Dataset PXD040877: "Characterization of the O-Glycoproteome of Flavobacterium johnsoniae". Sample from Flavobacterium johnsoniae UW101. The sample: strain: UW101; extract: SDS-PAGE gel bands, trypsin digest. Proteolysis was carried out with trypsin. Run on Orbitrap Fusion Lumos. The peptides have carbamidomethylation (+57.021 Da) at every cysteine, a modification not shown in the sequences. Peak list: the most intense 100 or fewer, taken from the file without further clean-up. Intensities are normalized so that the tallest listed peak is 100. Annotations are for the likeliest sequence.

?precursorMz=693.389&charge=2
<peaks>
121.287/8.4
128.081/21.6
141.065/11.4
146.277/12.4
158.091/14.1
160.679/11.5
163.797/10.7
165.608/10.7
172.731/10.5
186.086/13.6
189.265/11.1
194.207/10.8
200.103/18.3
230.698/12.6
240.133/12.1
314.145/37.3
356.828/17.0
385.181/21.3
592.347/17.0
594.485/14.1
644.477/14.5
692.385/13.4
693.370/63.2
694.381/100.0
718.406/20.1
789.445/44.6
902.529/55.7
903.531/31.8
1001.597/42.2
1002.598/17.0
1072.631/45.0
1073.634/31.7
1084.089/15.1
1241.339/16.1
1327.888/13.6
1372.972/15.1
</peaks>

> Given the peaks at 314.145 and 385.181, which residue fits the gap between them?
The two peaks differ by 71.036; this matches alanine (A), residue mass 71.037.

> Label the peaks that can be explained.
* 158.091 = a2
* 186.086 = b2
* 200.103 = int AQ
* 314.145 = b3
* 385.181 = b4
* 718.406 = y6
* 789.445 = y7
* 902.529 = y8
* 903.531 = y8 isotope
* 1001.597 = y9
* 1002.598 = y9 isotope
* 1072.631 = y10
* 1073.634 = y10 isotope

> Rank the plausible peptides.
NAQAVLAQSKVEK 99%